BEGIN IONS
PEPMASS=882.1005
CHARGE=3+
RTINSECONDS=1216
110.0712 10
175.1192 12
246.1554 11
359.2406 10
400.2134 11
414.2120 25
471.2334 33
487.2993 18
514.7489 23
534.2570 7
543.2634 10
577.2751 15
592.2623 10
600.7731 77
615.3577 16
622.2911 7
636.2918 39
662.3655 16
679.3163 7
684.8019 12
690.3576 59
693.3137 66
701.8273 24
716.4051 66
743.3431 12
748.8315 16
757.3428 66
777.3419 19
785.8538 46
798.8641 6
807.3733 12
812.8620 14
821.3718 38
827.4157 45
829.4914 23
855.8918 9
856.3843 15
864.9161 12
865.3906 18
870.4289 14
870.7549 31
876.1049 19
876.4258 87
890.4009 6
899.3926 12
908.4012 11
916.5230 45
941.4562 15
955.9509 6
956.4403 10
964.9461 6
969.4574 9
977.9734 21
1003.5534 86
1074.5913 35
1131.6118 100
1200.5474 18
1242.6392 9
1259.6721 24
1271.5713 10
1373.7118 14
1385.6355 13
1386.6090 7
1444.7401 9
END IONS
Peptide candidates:
  AGREYIHNSGDANQGASSITQQLAR (confidence 99%)
Mods: none; Formula: C108H174N38O40; Monoisotopic mass: 2643.2750 Da; Precursor mass error: +1.8 ppm; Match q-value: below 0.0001; Protein match: Glycosyl transferase family 51 (Amuc_2122, B2UPQ3); Measured neutral mass: 2643.280 Da; Residues the ladder does not order: A1-E4
Identified fragments: 175.1192 y1; 246.1554 y2; 359.2406 y3; 487.2993 y4; 615.3577 y5; 716.4051 y6; 829.4914 y7; 916.5230 y8; 1003.5534 y9; 1074.5913 y10; 1131.6118 y11; 1259.6721 y12; 1373.7118 y13; 1444.7401 y14; 977.9734 y19^2; 414.2120 b4; 577.2751 b5; 690.3576 b6; 827.4157 b7; 941.4562 b8; 471.2334 b8^2; 514.7489 b9^2; 543.2634 b10^2; 1200.5474 b11; 600.7731 b11^2; 1271.5713 b12; 636.2918 b12^2; 693.3137 b13^2; 757.3428 b14^2; 785.8538 b15^2; 821.3718 b16^2; 908.4012 b18^2; 964.9461 b19^2; 1242.6392 y12-NH3; 969.4574 y19-NH3^2; 534.2570 b10-H2O^2; 592.2623 b11-NH3^2; 684.8019 b13-NH3^2; 748.8315 b14-NH3^2; 777.3419 b15-NH3^2; 812.8620 b16-NH3^2; 899.3926 b18-H2O^2; 956.4403 b19-NH3^2; 662.3655 a6; 876.4258 prec-NH3^3; 110.0712 imm(H)

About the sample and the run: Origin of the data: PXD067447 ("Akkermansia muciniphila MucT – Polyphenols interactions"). Source species: Akkermansia muciniphila ATCC BAA-835. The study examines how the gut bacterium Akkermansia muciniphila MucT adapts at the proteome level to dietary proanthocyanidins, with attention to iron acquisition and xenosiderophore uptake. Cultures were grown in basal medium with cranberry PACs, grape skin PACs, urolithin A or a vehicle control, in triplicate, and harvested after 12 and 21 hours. Experimental condition: strain: MucT (ATCC BAA-835); material: cells; medium: basal medium; treatment: vehicle control; time: 21 h. The proteins were cleaved with trypsin. Setup: Orbitrap Exploris 480, HCD.